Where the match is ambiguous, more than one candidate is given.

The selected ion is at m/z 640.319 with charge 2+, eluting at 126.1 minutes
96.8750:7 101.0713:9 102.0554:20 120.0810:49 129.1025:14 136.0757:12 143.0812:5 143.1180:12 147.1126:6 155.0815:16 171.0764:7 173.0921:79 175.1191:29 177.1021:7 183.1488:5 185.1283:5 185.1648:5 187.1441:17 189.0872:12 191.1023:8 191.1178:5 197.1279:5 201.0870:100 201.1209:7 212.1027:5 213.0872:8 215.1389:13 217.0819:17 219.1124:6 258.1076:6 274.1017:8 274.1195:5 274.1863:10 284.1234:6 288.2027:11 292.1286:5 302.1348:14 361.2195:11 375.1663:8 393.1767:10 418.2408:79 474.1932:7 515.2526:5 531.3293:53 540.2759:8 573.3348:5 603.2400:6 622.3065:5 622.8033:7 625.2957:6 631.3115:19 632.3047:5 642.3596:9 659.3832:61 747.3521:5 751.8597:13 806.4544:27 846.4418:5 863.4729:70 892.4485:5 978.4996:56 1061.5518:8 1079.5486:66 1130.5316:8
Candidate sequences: {"AETDGFQLGSVR": 0.99}
Formula: C54H86N16O20; Calculated monoisotopic mass: 1278.6204 Da; Matched intensity: 73%; Cleavages seen: 10 of 11; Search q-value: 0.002; Precursor neutral mass: 1278.623 Da; Cleavage: one end was not made by the enzyme
Ions assigned: {"101.0713": "immonium Q", "102.0554": "immonium E", "120.0810": "immonium F", "173.0921": "a2+", "175.1191": "y1+", "189.0872": "TD-CO internal", "201.0870": "b2+", "217.0819": "TD internal", "274.1017": "TDG internal", "274.1863": "y2+", "284.1234": "b3-H2O+", "302.1348": "b3+", "361.2195": "y3+", "418.2408": "y4+", "531.3293": "y5+", "540.2759": "y10++", "603.2400": "b6-H2O+", "631.3115": "parent-H2O++", "642.3596": "y6-NH3+", "659.3832": "y6+", "806.4544": "y7+", "846.4418": "y8-NH3+", "863.4729": "y8+", "978.4996": "y9+", "1079.5486": "y10+"}

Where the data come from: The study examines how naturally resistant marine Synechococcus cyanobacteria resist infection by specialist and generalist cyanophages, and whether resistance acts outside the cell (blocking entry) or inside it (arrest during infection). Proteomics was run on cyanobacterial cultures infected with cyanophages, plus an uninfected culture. Sample conditions: organism: Synechococcus; treatment: cyanophage infection. The protease here was trypsin. Precursors were fragmented using HCD; instrument: Q Exactive.